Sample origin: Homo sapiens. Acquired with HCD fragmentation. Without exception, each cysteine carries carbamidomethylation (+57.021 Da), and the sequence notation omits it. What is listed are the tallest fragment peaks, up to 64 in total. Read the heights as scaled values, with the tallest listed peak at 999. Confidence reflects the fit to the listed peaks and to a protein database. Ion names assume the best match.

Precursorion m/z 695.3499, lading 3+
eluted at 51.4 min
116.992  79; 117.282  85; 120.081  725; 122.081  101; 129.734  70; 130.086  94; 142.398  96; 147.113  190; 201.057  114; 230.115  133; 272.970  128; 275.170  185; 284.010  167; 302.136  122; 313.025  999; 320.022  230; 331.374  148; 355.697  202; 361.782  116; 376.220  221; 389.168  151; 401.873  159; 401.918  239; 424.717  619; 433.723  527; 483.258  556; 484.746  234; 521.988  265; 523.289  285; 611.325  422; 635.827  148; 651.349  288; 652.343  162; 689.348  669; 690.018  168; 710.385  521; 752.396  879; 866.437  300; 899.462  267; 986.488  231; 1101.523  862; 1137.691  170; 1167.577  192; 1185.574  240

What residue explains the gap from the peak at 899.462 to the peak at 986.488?
Gap: 87.026 | Match: serine (S) | Residue mass: 87.032

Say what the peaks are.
{"120.08": "imm(F)", "130.09": "y1-NH3", "147.11": "y1", "230.12": "TQ internal", "275.17": "y2", "302.14": "SVD internal", "376.22": "y3", "389.17": "SSVD internal", "484.75": "y8-H2O²⁺", "523.29": "y4", "611.33": "b7", "651.35": "y5", "689.35": "prec-H2O³⁺", "710.39": "b8", "752.40": "y6", "866.44": "b10-H2O", "899.46": "y7", "986.49": "y8", "1101.52": "y9", "1167.58": "b13-H2O", "1185.57": "b13"}

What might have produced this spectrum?
* TPVGNAAVSSVDSFTQFTQK, confident

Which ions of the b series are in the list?
b7, b8 and b13.

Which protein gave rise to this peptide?
Protein Hikeshi (HIKESHI, Q53FT3), residues 125 to 144.

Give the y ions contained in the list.
y1, y2, y3, y4, y5, y6, y7, y8 and y9.

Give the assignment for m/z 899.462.
mz=899.462; ion=y7; description=the last 7 residues (FTQFTQK), charge 1+